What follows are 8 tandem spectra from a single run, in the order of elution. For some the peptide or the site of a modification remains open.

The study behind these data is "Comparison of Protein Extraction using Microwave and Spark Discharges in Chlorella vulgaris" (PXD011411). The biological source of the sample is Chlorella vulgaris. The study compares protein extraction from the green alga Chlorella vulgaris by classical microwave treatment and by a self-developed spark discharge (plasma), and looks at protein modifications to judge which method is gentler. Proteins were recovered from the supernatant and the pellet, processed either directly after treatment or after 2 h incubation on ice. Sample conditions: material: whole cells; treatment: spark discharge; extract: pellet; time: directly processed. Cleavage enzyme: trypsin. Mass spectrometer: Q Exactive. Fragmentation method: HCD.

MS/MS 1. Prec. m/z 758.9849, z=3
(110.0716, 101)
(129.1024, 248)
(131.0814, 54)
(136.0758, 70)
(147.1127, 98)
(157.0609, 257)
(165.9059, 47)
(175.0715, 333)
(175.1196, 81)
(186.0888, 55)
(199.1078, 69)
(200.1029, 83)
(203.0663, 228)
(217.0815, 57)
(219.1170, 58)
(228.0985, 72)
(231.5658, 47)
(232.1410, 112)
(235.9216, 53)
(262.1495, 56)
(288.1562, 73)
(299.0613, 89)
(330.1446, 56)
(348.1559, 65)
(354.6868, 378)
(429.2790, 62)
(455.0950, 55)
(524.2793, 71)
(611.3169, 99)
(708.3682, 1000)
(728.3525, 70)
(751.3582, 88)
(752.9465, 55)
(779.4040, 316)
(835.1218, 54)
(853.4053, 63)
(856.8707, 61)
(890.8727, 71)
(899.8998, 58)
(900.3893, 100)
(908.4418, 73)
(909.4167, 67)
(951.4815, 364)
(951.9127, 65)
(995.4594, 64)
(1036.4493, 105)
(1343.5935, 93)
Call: SDDGTSGSSHSSSSSEAPSYVSR as its M+1 isotope (prob. 99%)
Elemental formula: C88H136N28O43 | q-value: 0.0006
Assigned peaks:
110.0716	imm H
136.0758	imm Y
175.0715	a2
175.1196	y1
203.0663	b2
217.0815	int. SE
262.1495	y2
330.1446	int. PSY-H2O
348.1559	int. PSY
354.6868	y6²⁺
524.2793	y4
611.3169	y5
708.3682	y6
779.4040	y7
890.8727	y18-H2O²⁺
899.8998	y18²⁺
908.4418	y8
995.4594	y9
1036.4493	y21²⁺
1343.5935	y13

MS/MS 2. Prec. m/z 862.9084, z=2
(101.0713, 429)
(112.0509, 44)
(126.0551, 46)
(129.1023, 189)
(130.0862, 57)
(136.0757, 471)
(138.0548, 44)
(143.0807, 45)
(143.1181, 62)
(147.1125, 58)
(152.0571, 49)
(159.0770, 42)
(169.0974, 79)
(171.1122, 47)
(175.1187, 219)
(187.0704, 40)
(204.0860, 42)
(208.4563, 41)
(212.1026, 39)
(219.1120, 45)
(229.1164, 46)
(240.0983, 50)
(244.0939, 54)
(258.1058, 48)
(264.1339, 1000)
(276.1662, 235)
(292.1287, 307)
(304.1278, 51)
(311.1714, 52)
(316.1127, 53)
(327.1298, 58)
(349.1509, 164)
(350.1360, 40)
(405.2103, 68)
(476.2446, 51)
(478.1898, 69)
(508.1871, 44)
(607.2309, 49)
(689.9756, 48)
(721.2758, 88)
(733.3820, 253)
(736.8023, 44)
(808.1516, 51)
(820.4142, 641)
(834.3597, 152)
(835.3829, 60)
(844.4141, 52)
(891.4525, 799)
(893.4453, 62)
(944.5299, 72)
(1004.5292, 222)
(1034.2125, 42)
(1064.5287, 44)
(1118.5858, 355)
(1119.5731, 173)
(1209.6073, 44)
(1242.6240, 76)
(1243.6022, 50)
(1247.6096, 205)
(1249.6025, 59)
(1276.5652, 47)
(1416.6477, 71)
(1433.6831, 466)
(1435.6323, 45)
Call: [+57.0215]-AYGEENLASGSLAETR (prob. 60%)
Assigned peaks:
101.0713	a1
136.0757	imm Y
159.0770	int. AS
175.1187	y1
187.0704	int. GE
244.0939	int. EN
264.1339	a2
276.1662	y2
292.1287	b2
316.1127	int. GEE
349.1509	b3
350.1360	int. YGE
405.2103	y3
476.2446	y4
478.1898	b4
607.2309	b5
721.2758	b6
733.3820	y7
820.4142	y8
834.3597	b7
891.4525	y9
1004.5292	y10
1118.5858	y11
1247.6096	y12
1416.6477	y14-NH3
1433.6831	y14

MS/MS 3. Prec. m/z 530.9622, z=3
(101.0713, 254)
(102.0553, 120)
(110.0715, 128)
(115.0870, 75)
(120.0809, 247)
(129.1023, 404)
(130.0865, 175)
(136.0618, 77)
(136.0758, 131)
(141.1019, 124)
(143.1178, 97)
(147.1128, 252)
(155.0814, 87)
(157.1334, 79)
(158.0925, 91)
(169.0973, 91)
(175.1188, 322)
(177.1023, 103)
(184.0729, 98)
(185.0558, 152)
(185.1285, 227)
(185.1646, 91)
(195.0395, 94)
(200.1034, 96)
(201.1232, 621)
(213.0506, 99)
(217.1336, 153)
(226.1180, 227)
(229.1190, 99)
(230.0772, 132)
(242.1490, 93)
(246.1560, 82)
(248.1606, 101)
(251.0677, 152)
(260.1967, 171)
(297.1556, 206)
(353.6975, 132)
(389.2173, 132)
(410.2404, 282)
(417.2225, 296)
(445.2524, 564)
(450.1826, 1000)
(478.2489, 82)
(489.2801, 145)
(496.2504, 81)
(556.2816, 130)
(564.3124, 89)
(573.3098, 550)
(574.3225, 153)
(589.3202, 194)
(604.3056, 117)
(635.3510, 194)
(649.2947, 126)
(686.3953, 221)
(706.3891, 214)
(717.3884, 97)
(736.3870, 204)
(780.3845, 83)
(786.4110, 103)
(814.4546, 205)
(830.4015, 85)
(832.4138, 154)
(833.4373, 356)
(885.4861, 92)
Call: [+57.0215]-APALPGAAAGALQGAAAR (prob. 60%)
Assigned peaks:
101.0713	a1
158.0925	y1-NH3
175.1188	y1
200.1034	int. GAA
226.1180	b2
242.1490	int. GAL
246.1560	y2
297.1556	b3
410.2404	b4
445.2524	y5
489.2801	b5-H2O
556.2816	y6-NH3
564.3124	b6
573.3098	y6
635.3510	b7
686.3953	y7
706.3891	b8
814.4546	y9
885.4861	y10

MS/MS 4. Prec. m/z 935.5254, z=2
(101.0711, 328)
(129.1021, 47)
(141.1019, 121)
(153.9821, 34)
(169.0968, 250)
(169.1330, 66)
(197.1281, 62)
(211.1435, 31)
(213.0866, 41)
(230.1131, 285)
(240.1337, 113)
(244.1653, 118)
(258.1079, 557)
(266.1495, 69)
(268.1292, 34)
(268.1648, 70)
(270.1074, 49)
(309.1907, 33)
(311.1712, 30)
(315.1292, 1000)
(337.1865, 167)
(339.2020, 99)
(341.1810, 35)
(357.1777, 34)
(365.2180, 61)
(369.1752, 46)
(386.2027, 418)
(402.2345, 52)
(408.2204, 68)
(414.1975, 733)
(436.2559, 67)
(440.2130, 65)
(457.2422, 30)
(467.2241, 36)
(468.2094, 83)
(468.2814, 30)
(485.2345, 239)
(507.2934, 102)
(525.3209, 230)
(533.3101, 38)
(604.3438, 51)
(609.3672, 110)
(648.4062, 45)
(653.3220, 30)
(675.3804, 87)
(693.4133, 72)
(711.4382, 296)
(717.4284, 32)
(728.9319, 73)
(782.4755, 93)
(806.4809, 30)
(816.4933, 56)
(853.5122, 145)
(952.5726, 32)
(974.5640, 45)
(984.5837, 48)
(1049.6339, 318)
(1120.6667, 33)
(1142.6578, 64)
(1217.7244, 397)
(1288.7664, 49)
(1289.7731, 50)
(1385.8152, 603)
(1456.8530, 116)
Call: [+57.0215]-AEGVAPAPAPVAAPLVSAPK (prob. 55%) / AE[+57.0215]GVAPAPAPVAAPLVSAPK (prob. 15%)
Localization is not certain.
Assigned peaks under the best match:
101.0711	a1
129.1021	y1-H2O
141.1019	int. AP-CO
169.0968	int. AP
169.1330	int. PV-CO
197.1281	int. PV
211.1435	int. PL
230.1131	a2
240.1337	int. APA
244.1653	y2
258.1079	b2
266.1495	int. PAP
268.1648	int. VAP
315.1292	b3
337.1865	int. APAP
339.2020	int. VAPA
357.1777	int. EGVA
365.2180	int. PAPV
386.2027	a4
402.2345	y4
414.1975	b4
436.2559	int. PAPVA
457.2422	a5
467.2241	b5-H2O
468.2814	y10-NH3²⁺
485.2345	b5
507.2934	int. PAPVAA
525.3209	y11²⁺
533.3101	int. PAPAPV
609.3672	y13²⁺
653.3220	b7
693.4133	y15²⁺
711.4382	y7
728.9319	y16²⁺
782.4755	y8
853.5122	y9
952.5726	y10
1049.6339	y11
1120.6667	y12
1217.7244	y13
1288.7664	y14
1289.7731	y14 13C
1385.8152	y15
1456.8530	y16

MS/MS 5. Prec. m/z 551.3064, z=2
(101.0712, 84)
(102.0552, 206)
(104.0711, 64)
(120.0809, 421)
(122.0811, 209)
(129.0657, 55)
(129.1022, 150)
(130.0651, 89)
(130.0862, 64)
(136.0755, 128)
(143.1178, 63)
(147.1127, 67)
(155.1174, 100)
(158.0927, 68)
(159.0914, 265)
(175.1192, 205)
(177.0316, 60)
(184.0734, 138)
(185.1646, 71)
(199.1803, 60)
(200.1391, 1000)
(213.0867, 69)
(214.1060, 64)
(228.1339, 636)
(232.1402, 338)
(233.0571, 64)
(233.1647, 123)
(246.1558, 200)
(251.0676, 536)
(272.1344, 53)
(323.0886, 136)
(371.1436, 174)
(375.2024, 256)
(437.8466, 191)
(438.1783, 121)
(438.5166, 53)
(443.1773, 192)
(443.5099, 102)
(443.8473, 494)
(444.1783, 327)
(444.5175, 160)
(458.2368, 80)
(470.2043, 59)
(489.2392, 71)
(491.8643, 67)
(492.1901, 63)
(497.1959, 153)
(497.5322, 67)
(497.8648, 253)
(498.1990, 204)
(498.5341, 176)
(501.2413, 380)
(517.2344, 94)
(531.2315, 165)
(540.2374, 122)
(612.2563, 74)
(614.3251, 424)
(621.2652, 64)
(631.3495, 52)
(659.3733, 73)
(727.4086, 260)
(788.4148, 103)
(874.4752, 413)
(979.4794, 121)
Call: [+57.0215]-GLFIIGPDGR (prob. 70%)
Assigned peaks:
120.0809	imm F
158.0927	y1-NH3
175.1192	y1
200.1391	a2
228.1339	b2
232.1402	y2
375.2024	b3
501.2413	y5
614.3251	y6
727.4086	y7
874.4752	y8

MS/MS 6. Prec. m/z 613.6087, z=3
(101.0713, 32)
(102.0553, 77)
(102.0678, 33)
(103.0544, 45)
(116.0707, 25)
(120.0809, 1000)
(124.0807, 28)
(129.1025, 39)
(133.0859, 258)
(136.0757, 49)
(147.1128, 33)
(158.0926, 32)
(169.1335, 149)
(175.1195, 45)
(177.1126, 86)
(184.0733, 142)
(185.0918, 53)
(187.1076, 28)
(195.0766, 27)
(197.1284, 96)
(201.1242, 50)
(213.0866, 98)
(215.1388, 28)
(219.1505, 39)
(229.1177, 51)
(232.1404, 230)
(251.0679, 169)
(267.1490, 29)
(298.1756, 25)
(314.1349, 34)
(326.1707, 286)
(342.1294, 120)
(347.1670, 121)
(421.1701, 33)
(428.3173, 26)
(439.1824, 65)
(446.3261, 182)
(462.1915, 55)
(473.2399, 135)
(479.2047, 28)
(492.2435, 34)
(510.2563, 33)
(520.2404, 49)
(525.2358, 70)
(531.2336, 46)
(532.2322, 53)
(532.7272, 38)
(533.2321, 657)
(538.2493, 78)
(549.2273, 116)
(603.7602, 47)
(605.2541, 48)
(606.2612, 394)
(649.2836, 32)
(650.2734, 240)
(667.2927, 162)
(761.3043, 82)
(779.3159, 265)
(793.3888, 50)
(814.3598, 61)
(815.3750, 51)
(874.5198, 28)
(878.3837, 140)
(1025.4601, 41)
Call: [+26.0157]-EGEPVEFFVETSDDGR (prob. 90%)
Precursor mass error: +2.0 ppm | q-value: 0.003
Assigned peaks:
102.0553	imm E
120.0809	imm F
158.0926	y1-NH3
169.1335	int. PV-CO
175.1195	y1
185.0918	a2
195.0766	b2-H2O
197.1284	int. PV
201.1242	int. VE-CO
213.0866	b2
229.1177	int. VE
232.1404	y2
314.1349	a3
326.1707	int. EPV
342.1294	b3
347.1670	y3
421.1701	b4-H2O
439.1824	b4
462.1915	y4
473.2399	int. PVEF
510.2563	a5
520.2404	b5-H2O
538.2493	b5
549.2273	y5
649.2836	b6-H2O
650.2734	y6
667.2927	b6
761.3043	y7-H2O
779.3159	y7
814.3598	b7
878.3837	y8
1025.4601	y9

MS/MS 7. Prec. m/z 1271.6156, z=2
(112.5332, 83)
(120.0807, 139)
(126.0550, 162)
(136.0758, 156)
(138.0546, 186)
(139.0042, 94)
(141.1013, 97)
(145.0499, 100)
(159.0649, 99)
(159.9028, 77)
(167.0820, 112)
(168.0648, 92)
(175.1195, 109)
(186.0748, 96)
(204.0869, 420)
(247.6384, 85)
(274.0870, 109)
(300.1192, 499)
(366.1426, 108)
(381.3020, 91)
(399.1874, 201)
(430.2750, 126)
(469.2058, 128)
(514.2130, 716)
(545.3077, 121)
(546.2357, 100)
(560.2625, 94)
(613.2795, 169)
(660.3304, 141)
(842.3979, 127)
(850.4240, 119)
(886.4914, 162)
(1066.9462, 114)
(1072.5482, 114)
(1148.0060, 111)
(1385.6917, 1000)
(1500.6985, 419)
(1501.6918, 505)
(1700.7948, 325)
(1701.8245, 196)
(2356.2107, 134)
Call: DLPSDVDVSIDPSELEGLDDAALR as its M+1 isotope (prob. 90%)
Elemental formula: C107H173N27O44 | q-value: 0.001
Assigned peaks:
175.1195	y1
300.1192	int. PSD
399.1874	int. PSDV
430.2750	y4
514.2130	int. PSDVD
545.3077	y5
613.2795	int. PSDVDV
660.3304	y6
842.3979	y16-NH3²⁺
1072.5482	y10
1385.6917	y13
1500.6985	y14
1501.6918	y14 13C

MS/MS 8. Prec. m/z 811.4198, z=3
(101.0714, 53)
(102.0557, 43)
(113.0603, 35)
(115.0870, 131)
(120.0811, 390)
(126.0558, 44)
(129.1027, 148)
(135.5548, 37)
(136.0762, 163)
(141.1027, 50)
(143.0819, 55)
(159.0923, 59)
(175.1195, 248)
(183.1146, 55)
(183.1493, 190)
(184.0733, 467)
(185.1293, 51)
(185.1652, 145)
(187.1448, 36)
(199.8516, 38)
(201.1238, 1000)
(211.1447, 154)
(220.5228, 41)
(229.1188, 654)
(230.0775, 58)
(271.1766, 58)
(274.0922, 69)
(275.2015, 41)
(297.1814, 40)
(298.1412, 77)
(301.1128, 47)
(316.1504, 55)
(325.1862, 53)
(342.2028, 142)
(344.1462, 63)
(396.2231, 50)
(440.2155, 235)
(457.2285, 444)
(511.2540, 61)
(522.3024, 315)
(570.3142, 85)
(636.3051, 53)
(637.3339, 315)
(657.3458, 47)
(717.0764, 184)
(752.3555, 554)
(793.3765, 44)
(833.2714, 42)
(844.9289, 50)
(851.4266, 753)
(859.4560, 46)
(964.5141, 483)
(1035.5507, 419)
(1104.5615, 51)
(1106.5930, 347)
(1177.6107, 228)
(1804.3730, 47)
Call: DILDLSSPLNDAAAALVDDSFLR as its M+1 isotope (prob. 90%) / DILDLSSPLN[+0.9840]DAAAALVDDSFLR (prob. 10%)
A deamidated peptide is hard to tell from a heavier isotope of the unmodified one.
Elemental formula: C106H171N27O38 | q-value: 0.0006
Assigned peaks under the best match:
115.0870	int. AA-CO
120.0811	imm F
143.0819	int. AA
175.1195	y1
183.1493	int. PL-CO
185.1293	int. AL
201.1238	a2
211.1447	int. PL
229.1188	b2
230.0775	int. ND
271.1766	y2-NH3
298.1412	int. DLS-H2O
301.1128	int. NDA
316.1504	int. DLS
325.1862	int. PLN
342.2028	b3
440.2155	int. PLND
457.2285	b4
511.2540	int. PLNDA
522.3024	y4
570.3142	b5
637.3339	y5
657.3458	b6
752.3555	y6
851.4266	y7
964.5141	y8
1035.5507	y9
1106.5930	y10
1177.6107	y11